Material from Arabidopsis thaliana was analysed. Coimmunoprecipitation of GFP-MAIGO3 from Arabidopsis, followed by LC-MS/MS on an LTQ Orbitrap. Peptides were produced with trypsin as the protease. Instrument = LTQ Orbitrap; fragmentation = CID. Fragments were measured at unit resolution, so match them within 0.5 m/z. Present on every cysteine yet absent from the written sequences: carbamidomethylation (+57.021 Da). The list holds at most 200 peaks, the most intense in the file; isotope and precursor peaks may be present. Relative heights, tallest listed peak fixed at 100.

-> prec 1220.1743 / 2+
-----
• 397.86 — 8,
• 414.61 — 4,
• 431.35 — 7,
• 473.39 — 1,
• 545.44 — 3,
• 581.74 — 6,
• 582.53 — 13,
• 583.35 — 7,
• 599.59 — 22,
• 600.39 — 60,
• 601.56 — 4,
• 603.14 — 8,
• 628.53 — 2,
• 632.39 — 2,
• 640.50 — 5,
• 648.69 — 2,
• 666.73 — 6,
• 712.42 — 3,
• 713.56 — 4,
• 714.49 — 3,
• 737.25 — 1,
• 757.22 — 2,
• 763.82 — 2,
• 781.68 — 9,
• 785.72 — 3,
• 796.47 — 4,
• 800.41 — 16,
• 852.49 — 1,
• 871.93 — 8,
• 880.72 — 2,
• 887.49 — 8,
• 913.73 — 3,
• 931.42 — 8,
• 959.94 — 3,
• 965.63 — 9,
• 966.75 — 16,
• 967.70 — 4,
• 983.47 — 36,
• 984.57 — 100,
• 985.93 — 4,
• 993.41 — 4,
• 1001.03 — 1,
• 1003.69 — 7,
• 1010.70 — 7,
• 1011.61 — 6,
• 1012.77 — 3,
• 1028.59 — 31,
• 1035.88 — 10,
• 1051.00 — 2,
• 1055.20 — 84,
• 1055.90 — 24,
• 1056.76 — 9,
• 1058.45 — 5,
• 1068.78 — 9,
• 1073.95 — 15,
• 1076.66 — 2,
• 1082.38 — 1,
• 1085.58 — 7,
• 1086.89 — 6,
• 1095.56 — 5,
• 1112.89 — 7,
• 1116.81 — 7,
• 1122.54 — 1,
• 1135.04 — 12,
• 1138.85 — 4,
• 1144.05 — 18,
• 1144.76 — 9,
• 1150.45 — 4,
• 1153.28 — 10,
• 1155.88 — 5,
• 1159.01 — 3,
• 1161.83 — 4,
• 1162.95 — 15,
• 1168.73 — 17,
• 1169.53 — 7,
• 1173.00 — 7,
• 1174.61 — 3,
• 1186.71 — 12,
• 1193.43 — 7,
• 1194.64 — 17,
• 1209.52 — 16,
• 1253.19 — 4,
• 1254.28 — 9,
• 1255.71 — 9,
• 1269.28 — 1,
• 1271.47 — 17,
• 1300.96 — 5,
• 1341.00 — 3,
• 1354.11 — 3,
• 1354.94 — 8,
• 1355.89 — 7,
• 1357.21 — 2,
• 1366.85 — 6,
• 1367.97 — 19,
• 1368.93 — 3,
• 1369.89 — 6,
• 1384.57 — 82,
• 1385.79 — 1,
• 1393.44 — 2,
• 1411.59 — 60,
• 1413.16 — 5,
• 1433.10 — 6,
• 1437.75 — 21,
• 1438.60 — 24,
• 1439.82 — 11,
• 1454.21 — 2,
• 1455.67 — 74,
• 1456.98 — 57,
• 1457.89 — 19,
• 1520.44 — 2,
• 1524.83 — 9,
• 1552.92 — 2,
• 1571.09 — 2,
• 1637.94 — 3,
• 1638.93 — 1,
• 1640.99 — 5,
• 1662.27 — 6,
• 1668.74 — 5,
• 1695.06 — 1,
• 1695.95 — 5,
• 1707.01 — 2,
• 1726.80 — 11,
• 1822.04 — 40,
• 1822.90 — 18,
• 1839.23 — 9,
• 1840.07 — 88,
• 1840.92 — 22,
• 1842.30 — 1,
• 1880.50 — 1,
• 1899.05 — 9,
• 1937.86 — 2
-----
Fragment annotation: 600.39 y_6+ | 713.56 y_7+ +I | 800.41 y_8+ +S | 984.57 y_10+ +PS | 1168.73 y_12+ +LA | 1354.94 y_13+ +W | 1411.59 y_14+ +G | 1524.83 y_15+ +I | 1637.94 y_16+ +L | 1899.05 y_19+ +GFG | 1162.95 y_23++ | 1028.59 b_10+ | 1085.58 b_11+ +G | 1271.47 b_12+ +W | 1384.57 b_13+ +L | 1455.67 b_14+ +A | 1552.92 b_15+ +P | 1726.80 b_17+ +SS | 1840.07 b_18+ +I | 1010.70 b_10-H2O+ | 1366.85 b_13-H2O+ | 1437.75 b_14-H2O+ | 1822.04 b_18-H2O+ | 601.56 y_6+ M+1 | 1355.89 y_13+ M+1 | 1638.93 y_16+ M+1 | 1822.90 b_18-H2O+ M+1 | 1840.92 b_18+ M+1
Likeliest peptide: DLNVVGFGLIGWLAPSSIPAIN[+0.9840]GK
Confidence: 75%